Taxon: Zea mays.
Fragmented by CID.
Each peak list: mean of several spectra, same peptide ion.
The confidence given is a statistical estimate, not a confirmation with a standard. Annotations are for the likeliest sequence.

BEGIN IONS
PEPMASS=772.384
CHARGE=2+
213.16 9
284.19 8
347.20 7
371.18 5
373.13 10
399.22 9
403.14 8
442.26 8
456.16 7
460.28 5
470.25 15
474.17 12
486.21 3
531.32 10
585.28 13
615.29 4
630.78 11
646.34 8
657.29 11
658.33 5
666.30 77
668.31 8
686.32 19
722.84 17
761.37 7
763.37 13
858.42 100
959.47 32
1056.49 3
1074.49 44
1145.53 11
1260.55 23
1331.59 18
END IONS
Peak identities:
- 347.20: y3 +TAR
- 460.28: y4 +L
- 531.32: y5 +A
- 646.34: y6 +D
- 761.37: y7 +D
- 858.42: y8 +P
- 959.47: y9 +T
- 1074.49: y10 +D
- 1145.53: y11 +A
- 1260.55: y12 +N[+0.9840]
- 630.78: y12^2
- 1331.59: y13 +A
- 666.30: y13^2
- 722.84: y14^2 +L
- 213.16: b2 +VL
- 284.19: b3 +A
- 399.22: b4 +N[+0.9840]
- 470.25: b5 +A
- 585.28: b6 +D
- 686.32: b7 +T
- 1056.49: y10-H2O
- 657.29: y13-H2O^2
- 668.31: b7-H2O
- 442.26: a5
- 658.33: a7
- 763.37: p-H2O^2
- 371.18: int. LAN[+0.9840]A
- 373.13: int. AN[+0.9840]AD
- 403.14: int. N[+0.9840]ADT
Match: VLAN[+0.9840]ADTPDDALTAR (almost certain, 99%)
Modified residues: deamidation on N4
Formula: C64H106N18O26
Calculated mass: 1542.7526 Da
Matched intensity: 95%
Bond coverage: 12 of 14
Protein match: Pyruvate, phosphate dikinase 1, chloroplastic (PPDK1, P11155)
Location: 610-624